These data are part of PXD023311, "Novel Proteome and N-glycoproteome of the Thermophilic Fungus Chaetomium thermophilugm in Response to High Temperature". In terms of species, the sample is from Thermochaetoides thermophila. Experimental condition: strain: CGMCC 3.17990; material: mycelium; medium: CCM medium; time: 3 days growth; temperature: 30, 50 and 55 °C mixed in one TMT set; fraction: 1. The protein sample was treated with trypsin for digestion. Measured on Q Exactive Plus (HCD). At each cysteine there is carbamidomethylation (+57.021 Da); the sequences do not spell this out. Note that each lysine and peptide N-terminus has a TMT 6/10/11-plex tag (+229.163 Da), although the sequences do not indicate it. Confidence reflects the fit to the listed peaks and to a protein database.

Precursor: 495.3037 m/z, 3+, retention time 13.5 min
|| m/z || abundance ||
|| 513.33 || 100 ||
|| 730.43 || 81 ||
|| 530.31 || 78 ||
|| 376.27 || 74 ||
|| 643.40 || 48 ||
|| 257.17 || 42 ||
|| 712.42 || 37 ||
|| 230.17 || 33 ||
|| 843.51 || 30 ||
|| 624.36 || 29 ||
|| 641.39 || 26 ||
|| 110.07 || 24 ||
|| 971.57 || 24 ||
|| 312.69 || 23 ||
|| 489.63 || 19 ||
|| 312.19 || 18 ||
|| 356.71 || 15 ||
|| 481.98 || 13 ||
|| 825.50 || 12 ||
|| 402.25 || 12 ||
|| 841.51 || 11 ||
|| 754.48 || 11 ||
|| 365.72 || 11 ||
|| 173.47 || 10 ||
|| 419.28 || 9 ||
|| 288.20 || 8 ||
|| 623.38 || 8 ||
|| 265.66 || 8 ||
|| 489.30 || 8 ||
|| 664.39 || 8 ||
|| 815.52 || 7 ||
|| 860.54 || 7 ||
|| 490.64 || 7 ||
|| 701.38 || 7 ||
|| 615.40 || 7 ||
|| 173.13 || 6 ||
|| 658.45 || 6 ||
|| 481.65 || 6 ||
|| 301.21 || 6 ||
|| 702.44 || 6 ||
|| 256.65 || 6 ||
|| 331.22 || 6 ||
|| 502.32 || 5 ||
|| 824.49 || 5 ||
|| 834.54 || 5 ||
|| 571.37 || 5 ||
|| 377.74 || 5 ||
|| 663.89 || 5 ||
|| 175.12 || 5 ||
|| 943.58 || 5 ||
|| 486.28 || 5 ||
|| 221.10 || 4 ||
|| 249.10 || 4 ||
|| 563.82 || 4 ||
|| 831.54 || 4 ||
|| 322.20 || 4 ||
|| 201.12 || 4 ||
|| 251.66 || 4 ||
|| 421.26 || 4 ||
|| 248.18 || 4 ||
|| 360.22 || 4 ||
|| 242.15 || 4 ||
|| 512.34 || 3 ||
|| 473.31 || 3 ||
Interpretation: ATQLSLQHK
How sure: confident, 99%
PTMs: only the fixed ones; Theoretical neutral mass: 1482.8924 Da; Precursor error: -2.1 ppm; Backbone bonds with an ion: 8 of 8; Species: Chaetomium thermophilum; Neutral mass: 1482.889 Da; Residues the ladder does not order: none
Matched peaks: 110.07 [H immonium]; 173.13 [int LS-CO]; 201.12 [int LS]; 230.17 [whole tag]; 242.15 [int QL]; 257.17 [y2(2+)]; 301.21 [b1]; 312.69 [y3-NH3(2+)]; 376.27 [y1]; 377.74 [y4(2+)]; 402.25 [b2]; 421.26 [y5(2+)]; 489.30 [p-H2O(3+)]; 489.63 [p-NH3(3+)]; 502.32 [a3]; 513.33 [y2]; 530.31 [b3]; 615.40 [a4]; 623.38 [y3-H2O]; 624.36 [y3-NH3]; 641.39 [y3]; 643.40 [b4]; 702.44 [a5]; 712.42 [b5-H2O]; 730.43 [b5]; 754.48 [y4]; 815.52 [a6]; 824.49 [y5-NH3]; 825.50 [b6-H2O]; 841.51 [y5]; 843.51 [b6]; 943.58 [a7]; 971.57 [b7]